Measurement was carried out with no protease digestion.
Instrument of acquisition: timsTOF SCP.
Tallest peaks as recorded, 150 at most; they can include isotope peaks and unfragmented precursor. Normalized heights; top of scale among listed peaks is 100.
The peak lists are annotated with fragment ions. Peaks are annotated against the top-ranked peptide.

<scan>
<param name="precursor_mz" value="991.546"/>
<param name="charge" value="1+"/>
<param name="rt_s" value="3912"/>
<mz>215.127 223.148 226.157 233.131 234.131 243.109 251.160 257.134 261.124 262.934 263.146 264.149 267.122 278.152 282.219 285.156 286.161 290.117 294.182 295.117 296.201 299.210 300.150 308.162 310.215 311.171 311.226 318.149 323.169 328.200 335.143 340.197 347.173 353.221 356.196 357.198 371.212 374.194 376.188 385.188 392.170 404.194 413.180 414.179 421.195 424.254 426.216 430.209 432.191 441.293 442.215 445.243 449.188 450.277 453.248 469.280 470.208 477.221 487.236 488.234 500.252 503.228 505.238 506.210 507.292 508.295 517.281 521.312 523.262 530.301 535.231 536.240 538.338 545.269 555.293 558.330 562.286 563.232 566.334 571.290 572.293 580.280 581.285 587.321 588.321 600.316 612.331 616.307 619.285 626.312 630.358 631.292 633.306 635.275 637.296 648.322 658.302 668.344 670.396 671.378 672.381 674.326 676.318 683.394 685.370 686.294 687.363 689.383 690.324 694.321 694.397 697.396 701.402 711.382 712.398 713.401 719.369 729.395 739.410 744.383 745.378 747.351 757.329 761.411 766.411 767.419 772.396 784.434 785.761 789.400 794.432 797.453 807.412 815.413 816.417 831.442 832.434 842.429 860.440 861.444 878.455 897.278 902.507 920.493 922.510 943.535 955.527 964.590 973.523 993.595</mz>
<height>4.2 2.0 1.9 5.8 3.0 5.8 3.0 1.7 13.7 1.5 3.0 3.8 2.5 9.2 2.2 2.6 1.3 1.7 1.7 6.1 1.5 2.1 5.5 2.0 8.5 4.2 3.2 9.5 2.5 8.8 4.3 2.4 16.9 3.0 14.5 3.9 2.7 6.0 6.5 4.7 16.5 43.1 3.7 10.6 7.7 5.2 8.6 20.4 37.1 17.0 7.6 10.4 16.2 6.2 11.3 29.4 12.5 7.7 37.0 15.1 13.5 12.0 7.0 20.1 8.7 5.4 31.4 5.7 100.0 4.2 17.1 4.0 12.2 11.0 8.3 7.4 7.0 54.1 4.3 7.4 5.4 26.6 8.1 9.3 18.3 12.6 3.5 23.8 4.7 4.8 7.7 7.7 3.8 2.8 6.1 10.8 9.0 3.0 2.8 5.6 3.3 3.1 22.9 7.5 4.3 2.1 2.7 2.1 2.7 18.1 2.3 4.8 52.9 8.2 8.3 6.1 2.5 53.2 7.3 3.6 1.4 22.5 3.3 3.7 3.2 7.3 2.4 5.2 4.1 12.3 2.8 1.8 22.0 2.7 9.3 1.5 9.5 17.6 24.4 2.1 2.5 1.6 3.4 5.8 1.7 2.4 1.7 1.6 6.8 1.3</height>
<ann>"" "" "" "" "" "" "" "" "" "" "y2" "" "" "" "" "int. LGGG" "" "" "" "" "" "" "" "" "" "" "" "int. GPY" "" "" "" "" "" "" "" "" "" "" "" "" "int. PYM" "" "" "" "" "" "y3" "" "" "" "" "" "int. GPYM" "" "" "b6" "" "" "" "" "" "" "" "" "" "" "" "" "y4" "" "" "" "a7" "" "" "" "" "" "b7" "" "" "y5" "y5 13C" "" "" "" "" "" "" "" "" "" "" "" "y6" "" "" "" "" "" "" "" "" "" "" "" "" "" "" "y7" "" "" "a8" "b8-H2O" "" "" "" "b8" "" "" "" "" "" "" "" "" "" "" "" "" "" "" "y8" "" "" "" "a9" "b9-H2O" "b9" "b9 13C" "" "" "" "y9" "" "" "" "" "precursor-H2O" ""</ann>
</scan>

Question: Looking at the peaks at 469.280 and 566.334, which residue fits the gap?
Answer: Gap of 97.054 observed, consistent with residue mass 97.053 for proline (P).

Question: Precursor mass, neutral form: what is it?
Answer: Evaluating 1 × (m/z − 1.00728) gives 990.539 Da.

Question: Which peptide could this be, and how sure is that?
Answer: ALLGGGPYML
Confidence: 99%
Other candidates: nothing close

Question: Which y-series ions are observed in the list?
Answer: y2, y3, y4, y5, y6, y7, y8 and y9.

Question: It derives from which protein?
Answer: Epithelial splicing regulatory protein 2 (ESRP2, Q9H6T0), residues 119 to 128.

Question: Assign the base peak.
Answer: That peak, m/z 523.262, is y4: the last 4 residues (PYML), charge 1+.

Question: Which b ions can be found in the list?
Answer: b6, b7, b8 and b9.